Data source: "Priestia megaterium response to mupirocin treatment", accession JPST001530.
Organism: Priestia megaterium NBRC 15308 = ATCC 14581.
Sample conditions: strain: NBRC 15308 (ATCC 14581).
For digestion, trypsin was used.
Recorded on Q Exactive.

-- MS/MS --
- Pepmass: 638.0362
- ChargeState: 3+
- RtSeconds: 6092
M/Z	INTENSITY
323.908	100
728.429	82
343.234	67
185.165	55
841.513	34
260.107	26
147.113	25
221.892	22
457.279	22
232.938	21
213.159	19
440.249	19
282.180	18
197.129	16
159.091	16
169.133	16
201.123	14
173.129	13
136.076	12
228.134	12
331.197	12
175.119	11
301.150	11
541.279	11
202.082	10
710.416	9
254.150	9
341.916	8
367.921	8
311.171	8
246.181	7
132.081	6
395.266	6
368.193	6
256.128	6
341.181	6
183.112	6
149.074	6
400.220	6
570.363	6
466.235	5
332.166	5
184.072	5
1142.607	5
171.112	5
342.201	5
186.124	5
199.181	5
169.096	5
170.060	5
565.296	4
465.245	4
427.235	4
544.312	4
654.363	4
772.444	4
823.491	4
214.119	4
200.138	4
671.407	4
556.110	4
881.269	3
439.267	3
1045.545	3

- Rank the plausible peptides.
  IVSIMQVSNVLGTINPVK
Probability correct: 99%
Alternatives: none

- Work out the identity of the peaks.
  728.429 (y7), 343.234 (y3), 185.165 (a2), 841.513 (y8), 260.107 (int. MQ), 147.113 (y1), 457.279 (y4), 213.159 (b2), 440.249 (y4-NH3), 282.180 (b3-H2O), 197.129 (int. PV), 169.133 (int. PV-CO), 201.123 (int. SI), 173.129 (int. SI-CO), 228.134 (int. QV), 301.150 (int. VSN), 202.082 (int. SN), 710.416 (y7-H2O), 311.171 (int. NPV), 246.181 (y2), 395.266 (b4-H2O), 183.112 (int. SI-H2O), 400.220 (int. VSNV), 570.363 (y5), 332.166 (int. SIM), 184.072 (int. SN-H2O), 171.112 (int. LG), 186.124 (int. NV-CO), 544.312 (b5), 654.363 (b6-H2O), 214.119 (int. NV), 200.138 (int. QV-CO), 671.407 (y6), 439.267 (y4-H2O)

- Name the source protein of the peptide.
  Cysteine desulfurase (sufS, A0A0B6AF40), residues 165 to 182.

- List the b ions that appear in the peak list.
  b2 and b5.

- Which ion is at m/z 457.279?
  The ion y4 gives the peak at m/z 457.279; it corresponds to the last 4 residues (NPVK), charge 1+.